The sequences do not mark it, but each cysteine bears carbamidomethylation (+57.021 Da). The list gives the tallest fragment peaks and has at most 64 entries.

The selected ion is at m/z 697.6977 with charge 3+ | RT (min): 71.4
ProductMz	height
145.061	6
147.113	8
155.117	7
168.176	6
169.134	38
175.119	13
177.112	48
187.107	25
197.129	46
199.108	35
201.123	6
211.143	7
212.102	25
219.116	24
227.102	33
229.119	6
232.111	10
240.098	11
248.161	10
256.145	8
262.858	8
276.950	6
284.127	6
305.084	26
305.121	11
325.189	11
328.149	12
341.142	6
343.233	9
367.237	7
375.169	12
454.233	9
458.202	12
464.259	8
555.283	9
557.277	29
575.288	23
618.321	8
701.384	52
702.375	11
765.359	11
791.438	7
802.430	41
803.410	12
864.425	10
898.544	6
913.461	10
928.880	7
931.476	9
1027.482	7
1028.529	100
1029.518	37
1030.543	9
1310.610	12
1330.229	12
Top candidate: M(ox)VQTVIDFLPETPNLETK, probability 0.99
PTMs: oxidation on M1
Explained intensity: 38%
Protein's organism: Sordaria macrospora
Observed mass: 2090.071 Da
Order taken from the database: M1-Q3, T4-V5, I6-L9, P13-E16
Peaks accounted for:
y1 147.113
y2 248.161
y6 701.384
y7 802.430
y8 931.476
y9 1028.529
b3 375.169
b5 575.288
y8-H2O 913.461
b5-H2O 557.277
a2 219.116
int PNL 325.189
int PET 328.149
int PNLE 454.233
int PNLET 555.283

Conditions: Origin (species): Sordaria macrospora. Experimental condition: genotype: wild type; medium: SWG medium. Enzymatic digestion was performed using trypsin. The mass spectrometer used was Q Exactive HF, with HCD as the fragmentation method.